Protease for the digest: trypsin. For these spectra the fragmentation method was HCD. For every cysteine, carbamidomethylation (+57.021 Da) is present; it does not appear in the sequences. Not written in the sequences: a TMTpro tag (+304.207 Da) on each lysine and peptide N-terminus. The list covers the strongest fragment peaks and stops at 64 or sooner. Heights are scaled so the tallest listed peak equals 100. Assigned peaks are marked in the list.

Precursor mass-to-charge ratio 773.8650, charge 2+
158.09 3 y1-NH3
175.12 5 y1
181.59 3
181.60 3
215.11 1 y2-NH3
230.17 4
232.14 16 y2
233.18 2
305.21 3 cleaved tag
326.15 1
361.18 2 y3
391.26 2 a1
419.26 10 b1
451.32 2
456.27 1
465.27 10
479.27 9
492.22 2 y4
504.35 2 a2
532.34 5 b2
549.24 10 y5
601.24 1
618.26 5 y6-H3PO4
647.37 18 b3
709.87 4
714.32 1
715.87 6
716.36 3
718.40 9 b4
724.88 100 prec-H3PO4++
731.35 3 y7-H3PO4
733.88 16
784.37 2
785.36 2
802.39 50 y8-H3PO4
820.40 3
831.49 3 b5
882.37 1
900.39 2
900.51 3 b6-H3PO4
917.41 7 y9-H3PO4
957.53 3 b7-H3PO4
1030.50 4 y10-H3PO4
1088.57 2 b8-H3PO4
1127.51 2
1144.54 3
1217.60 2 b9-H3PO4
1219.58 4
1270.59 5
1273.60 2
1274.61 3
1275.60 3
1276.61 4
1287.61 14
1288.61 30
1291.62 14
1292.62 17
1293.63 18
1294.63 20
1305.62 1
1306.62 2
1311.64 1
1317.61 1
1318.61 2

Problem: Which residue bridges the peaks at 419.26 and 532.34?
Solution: The spacing comes out at 113.08. That corresponds to leucine or isoleucine (L/I), residue mass 113.08.

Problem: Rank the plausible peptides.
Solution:
1. NIDALS[Phospho]GMEGR (near certain)

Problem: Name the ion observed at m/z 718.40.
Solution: The ion observed at m/z 718.40 is b4. It represents the first 4 residues (NIDA), charge 1+.